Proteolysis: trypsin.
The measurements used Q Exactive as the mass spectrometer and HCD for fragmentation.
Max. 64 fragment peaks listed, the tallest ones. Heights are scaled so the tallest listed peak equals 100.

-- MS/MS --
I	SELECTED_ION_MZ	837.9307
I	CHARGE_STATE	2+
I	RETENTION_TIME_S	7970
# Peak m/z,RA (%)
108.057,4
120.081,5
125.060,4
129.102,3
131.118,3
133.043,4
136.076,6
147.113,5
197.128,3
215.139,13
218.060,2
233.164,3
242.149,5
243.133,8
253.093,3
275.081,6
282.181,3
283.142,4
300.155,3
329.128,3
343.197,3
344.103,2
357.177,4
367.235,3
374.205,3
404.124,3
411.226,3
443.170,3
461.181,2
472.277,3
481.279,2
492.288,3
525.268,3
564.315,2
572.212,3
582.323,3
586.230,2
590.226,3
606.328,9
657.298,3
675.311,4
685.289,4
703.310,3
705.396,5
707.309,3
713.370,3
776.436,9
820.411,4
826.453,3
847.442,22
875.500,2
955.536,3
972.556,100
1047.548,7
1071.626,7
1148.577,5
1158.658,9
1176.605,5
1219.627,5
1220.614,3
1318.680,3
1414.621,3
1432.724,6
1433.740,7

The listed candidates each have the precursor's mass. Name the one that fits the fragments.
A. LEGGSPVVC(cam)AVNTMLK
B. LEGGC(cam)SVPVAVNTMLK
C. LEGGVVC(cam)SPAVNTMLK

Option: B; peptide: LEGGC(cam)SVPVAVNTMLK.

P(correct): 99%
Ion assignments: y(1) 147.113 | y(4) 492.288 | y(5) 606.328 | y(6) 705.396 | y(7) 776.436 | y(8) 875.500 | y(9) 972.556 | y(10) 1071.626 | y(11) 1158.658 | y(12) 1318.680 | y(14) 1432.724 | b(2) 243.133 | b(3) 300.155 | b(4) 357.177 | b(7) 703.310 | y(1)-18 129.102 | y(3)-17 374.205 | y(9)-17 955.536 | b(6)-18 586.230 | b(7)-18 685.289 | a(2) 215.139 | a(7) 675.311 | int(VP) 197.128 | int(GC(cam)) 218.060 | int(GGC(cam)) 275.081 | int(VPVA) 367.235 | int(EGGC(cam)) 404.124 | int(PVAVN) 481.279 | int(PVAVNT) 582.323 | Imm-C(cam) 133.043 | y(14) isotope 1433.740